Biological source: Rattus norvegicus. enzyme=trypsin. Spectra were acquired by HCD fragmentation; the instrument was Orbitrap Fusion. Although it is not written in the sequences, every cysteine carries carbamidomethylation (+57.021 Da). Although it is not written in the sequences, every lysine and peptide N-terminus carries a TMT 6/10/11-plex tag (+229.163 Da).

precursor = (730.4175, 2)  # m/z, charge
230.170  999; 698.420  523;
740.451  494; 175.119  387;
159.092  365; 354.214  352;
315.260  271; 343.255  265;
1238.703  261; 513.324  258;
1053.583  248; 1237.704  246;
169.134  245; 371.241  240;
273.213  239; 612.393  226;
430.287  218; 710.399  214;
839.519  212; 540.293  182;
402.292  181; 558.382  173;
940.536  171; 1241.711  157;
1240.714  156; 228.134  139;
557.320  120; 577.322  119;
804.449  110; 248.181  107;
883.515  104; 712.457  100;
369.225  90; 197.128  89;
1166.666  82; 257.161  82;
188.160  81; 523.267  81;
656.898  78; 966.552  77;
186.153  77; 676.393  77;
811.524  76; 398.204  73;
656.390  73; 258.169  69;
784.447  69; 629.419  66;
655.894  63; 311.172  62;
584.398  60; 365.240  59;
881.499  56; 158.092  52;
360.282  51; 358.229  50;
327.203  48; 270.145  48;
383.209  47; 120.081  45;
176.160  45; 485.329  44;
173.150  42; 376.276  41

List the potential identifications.
* LSM[+15.9949]VQVWPVR | 0.99

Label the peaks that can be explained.
m/z 175.12: y1
m/z 371.24: y3
m/z 557.32: y4
m/z 656.39: y5
m/z 784.45: y6
m/z 883.52: y7
m/z 343.26: b1
m/z 430.29: b2
m/z 577.32: b3
m/z 676.39: b4
m/z 804.45: b5
m/z 158.09: y1-NH3
m/z 257.16: y2-NH3
m/z 354.21: y3-NH3
m/z 540.29: y4-NH3
m/z 966.55: y8-CH4SO
m/z 1053.58: y9-CH4SO
m/z 513.32: b3-CH4SO
m/z 612.39: b4-CH4SO
m/z 740.45: b5-CH4SO
m/z 839.52: b6-CH4SO
m/z 315.26: a1
m/z 402.29: a2
m/z 698.42: precursor-CH4SO++
m/z 327.20: internal VQV
m/z 383.21: internal VWP
m/z 159.09: W immonium
m/z 230.17: cleaved tag

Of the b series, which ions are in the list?
b1, b2, b3, b4 and b5.

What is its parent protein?
V-type proton ATPase catalytic subunit A (Atp6v1a, A0A1W2Q641), residues 249 to 258.

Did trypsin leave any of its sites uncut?
Count: 0.